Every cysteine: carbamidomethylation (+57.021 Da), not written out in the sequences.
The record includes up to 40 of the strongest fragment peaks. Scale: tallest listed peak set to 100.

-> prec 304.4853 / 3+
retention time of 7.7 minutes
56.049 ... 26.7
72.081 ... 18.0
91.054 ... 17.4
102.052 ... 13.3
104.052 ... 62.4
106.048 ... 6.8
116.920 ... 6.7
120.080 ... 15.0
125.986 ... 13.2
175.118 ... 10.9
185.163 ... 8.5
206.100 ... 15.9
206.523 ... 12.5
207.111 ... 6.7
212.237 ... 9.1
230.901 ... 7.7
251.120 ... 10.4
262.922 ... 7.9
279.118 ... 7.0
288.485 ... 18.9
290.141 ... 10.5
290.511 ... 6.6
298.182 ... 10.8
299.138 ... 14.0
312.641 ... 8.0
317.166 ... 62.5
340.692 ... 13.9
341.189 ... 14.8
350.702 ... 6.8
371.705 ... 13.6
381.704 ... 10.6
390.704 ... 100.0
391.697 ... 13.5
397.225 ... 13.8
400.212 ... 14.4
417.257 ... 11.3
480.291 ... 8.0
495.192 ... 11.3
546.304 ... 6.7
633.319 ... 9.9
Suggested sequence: MFSENKR
Confidence: 0.95
Other candidates: nothing close
Modifications: none
Calculated monoisotopic mass: 910.4331 Da
Error: +1.1 ppm
Share of listed intensity explained: 48%
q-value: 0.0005
Residues the ladder does not order: N5-K6
Annotated peaks: 390.704 y6(2+) | 317.166 y5(2+) | 104.052 imm M | 120.080 imm F | 417.257 y3 | 495.192 b4 | 175.118 y1 | 381.704 y6-H2O(2+) | 251.120 a2 | 633.319 y5 | 279.118 b2 | 546.304 y4

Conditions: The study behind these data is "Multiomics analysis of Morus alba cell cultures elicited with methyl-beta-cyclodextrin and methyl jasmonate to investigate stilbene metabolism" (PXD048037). The origin of the sample is Morus alba. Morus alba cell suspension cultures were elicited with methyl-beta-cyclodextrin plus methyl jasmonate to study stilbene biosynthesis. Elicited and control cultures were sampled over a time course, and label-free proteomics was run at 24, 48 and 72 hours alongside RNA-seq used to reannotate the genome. Experimental condition: material: suspension culture cells; extract: total protein, phenol extraction, tryptic digest; time: 24 h. Digestion enzyme: trypsin. For these measurements the instrument was 6550 iFunnel Q-TOF LC/MS and fragmentation was done by CID.